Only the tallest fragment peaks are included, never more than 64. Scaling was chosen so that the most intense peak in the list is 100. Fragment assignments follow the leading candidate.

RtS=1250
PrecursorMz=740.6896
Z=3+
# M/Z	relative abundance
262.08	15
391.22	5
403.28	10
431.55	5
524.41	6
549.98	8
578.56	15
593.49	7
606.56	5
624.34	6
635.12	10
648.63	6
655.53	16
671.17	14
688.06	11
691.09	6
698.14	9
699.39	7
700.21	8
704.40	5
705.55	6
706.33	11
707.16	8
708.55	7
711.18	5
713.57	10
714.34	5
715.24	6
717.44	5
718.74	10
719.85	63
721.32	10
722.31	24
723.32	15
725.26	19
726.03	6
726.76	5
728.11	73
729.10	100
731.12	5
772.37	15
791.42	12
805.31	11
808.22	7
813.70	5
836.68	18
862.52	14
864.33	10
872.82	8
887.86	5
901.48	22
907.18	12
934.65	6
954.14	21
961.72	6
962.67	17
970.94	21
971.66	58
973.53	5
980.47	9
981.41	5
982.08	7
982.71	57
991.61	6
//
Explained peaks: y2 at 262.08 | y3 at 391.22 | y5 at 704.40 | y6 at 791.42 | y7 at 862.52 | y8 at 991.61 | y12++ at 721.32 | y13++ at 772.37 | y14++ at 836.68 | y16++ at 982.71 | y16+++ at 655.53 | y17+++ at 698.14 | b3-NH3 at 403.28 | b9-H2O++ at 549.98 | b12-H2O++ at 706.33 | b16-H2O++ at 970.94
Hits:
* QKYEETHAELEASQK[+57.0215]ESR | low, 60%
* QKYEETH[+57.0215]AELEASQKESR | very low, 5%
* QKYEETHAELEASQKE[+57.0215]SR | very low, 5%

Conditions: The biological material was derived from Mus musculus. Digestion enzyme: trypsin. The peptide ions were fragmented by CID; the mass spectrometer was LTQ Orbitrap Elite. MS2 resolution: low (0.5 m/z tolerance).